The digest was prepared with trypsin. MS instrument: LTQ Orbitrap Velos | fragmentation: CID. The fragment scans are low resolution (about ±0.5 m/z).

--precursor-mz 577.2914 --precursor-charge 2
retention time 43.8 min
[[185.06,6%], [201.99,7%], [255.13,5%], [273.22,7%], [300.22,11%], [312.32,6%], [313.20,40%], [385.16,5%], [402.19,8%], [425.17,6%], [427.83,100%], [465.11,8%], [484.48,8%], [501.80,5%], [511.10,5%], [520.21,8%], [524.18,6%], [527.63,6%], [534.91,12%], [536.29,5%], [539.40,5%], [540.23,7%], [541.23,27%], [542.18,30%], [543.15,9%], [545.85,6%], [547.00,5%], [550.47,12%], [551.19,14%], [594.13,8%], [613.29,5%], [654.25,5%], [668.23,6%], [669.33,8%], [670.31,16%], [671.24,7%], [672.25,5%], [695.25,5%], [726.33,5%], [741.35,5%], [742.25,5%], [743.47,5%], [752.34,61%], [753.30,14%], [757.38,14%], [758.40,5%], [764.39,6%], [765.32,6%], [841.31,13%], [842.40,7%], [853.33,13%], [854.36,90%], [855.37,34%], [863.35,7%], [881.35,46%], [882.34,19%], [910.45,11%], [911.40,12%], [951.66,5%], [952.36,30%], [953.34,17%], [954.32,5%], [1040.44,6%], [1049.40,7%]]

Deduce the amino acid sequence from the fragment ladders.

The precursor at m/z 577.2914, charge 2+, has a neutral mass of 1152.568 Da.

For the y series, read from the C-terminus and start from water plus a proton (19.018):
y? 185.06: +166.04 = an unresolved gap
y? 313.20: +128.14 = K/Q
y? 541.23: +228.03 = a gap, perhaps D + L/I, or E + V, or M + P, or N + N
y? 670.31: +129.08 = E
y? 757.38: +87.07 = S
y? 854.36: +96.98 = P
y? 1040.44: +186.08 = a gap, perhaps W, or A + D, or E + G, or S + V
Intact peptide (MH+) less the final y ion: 113.14 = L/I

In the b series, reading runs from the N-terminus and begins at a proton (1.007):
b? 300.22: +299.21 = a gap, perhaps L/I + W
b? 613.29: +313.07 = an unresolved gap
b? 726.33: +113.04 = L/I
b? 841.31: +114.98 = D
Remaining mass between the last b ion and MH+ - H2O: 294.25 = a gap, perhaps F + F, or F + M(+15.99), or M + Y, or M(+15.99) + M(+15.99)

These steps get as far as L[186.08]PSELD(K/Q)[166.04], leaving the gaps open. L = Leu or Ile.

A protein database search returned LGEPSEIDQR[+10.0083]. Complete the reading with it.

- GE: calculated 186.064, observed 186.08
- R[+10.0083]: calculated 166.109, observed 166.04
The whole peptide comes to 1152.565 Da, against 1152.568 measured.

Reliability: confident, 99%
Marked peaks:
185.06,y1+
313.20,y2+
541.23,y4+
670.31,y5+
757.38,y6+
854.36,y7+
427.83,y7++
1040.44,y9+
300.22,b3+
613.29,b6+
726.33,b7+
841.31,b8+
524.18,y4-NH3+
952.36,b9-NH3+
671.24,y5+ iso1
758.40,y6+ iso1
842.40,b8+ iso1
855.37,y7+ iso1
953.34,b9-NH3+ iso1